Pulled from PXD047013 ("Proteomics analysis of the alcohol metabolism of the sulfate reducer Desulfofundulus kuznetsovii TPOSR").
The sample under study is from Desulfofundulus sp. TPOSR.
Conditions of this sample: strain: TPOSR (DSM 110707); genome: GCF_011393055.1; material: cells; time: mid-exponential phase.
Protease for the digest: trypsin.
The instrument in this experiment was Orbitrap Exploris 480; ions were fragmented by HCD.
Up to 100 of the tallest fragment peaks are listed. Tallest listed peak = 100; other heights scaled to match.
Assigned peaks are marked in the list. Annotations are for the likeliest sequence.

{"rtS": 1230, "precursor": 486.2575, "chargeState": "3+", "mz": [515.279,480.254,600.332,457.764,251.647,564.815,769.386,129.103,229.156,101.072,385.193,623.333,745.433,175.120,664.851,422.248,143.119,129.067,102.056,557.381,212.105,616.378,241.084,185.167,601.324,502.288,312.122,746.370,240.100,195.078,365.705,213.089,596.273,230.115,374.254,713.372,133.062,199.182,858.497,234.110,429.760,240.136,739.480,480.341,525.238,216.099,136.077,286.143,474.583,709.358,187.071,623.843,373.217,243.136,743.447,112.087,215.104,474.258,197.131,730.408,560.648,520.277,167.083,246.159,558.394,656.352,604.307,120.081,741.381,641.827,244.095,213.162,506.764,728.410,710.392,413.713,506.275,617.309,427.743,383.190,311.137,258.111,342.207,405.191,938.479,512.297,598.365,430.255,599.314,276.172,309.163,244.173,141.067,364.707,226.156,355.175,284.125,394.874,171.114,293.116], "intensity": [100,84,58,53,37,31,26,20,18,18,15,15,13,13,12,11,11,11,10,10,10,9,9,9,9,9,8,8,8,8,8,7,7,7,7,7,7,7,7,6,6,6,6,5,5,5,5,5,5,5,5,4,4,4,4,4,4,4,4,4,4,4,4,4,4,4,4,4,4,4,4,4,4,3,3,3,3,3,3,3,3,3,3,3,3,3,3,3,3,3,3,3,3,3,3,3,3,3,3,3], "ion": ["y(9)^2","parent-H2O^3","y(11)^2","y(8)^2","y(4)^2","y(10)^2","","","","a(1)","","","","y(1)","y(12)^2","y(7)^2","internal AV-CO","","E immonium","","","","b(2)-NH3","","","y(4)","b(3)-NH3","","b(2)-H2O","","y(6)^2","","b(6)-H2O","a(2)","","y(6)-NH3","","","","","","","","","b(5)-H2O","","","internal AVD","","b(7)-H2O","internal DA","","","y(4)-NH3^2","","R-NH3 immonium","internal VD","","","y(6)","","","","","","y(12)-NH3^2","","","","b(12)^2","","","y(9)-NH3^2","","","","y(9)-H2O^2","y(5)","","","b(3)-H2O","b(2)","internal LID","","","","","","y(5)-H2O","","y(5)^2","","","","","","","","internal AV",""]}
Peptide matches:
- QEAVDALIDNGRR - 99%
Mods: none
Chemical formula: C59H101N21O22
Theoretical neutral mass: 1455.7430 Da
Mass error: +5.3 ppm
Intensity explained: 61%
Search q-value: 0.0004
From protein: DNA-directed RNA polymerase subunit beta' (rpoC, A0A1M6LZ86)
Residues: 289-301
Residues whose order the peaks leave open: N10-R12